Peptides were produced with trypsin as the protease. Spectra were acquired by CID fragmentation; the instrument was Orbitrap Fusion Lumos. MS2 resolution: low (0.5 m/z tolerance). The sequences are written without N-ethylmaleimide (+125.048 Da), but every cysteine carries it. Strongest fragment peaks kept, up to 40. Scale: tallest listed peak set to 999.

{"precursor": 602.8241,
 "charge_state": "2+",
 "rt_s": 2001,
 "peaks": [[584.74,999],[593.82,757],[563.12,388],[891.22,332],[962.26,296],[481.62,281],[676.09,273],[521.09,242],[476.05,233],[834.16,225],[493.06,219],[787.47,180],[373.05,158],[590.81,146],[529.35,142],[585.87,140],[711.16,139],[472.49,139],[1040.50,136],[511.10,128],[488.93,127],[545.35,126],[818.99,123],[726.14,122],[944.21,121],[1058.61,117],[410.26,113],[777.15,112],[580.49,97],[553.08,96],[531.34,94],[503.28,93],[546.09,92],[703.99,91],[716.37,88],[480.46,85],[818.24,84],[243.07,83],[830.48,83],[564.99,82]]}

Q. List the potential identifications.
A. ELAGGTISSEIK - 0.99

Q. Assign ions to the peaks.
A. parent-18^2 593.82, y5 563.12, y9 891.22, y10 962.26, y10^2 481.62, y6 676.09, y4 476.05, y8 834.16, b8-18 711.16, b6-18 511.10, y7 777.15, y5-17 546.09